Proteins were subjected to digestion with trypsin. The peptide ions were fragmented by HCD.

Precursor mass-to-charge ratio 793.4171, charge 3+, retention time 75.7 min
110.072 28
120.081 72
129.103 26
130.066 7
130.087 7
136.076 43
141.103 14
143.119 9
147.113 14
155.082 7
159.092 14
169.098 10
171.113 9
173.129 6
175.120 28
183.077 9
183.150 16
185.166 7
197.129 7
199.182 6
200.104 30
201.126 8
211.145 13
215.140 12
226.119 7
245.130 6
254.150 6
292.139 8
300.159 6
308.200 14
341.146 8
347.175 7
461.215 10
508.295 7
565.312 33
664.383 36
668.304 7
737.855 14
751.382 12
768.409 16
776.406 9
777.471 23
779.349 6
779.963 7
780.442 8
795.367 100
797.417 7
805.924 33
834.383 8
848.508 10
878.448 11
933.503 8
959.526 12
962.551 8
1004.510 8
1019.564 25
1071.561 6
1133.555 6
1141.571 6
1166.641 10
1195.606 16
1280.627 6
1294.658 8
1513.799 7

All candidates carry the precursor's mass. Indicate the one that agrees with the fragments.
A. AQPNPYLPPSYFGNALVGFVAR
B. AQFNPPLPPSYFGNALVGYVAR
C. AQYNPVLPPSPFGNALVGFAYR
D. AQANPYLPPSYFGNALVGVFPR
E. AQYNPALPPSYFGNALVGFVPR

Option: B; peptide: AQFNPPLPPSYFGNALVGYVAR.

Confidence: secure, 99%
Interpreted peaks: 120.081 -> immonium F, 136.076 -> immonium Y, 143.119 -> internal VA-CO, 171.113 -> internal VA, 175.120 -> y1, 183.077 -> b2-NH3, 183.150 -> internal PL-CO, 200.104 -> b2, 211.145 -> internal PL, 308.200 -> internal PPL, 347.175 -> b3, 461.215 -> b4, 508.295 -> y4, 565.312 -> y5, 664.383 -> y6, 751.382 -> b7-NH3, 768.409 -> b7, 777.471 -> y7, 797.417 -> y15-NH3 2+, 805.924 -> y15 2+, 848.508 -> y8, 959.526 -> y18 2+, 962.551 -> y9, 1019.564 -> y10, 1166.641 -> y11, 1195.606 -> b11-NH3, 1513.799 -> y14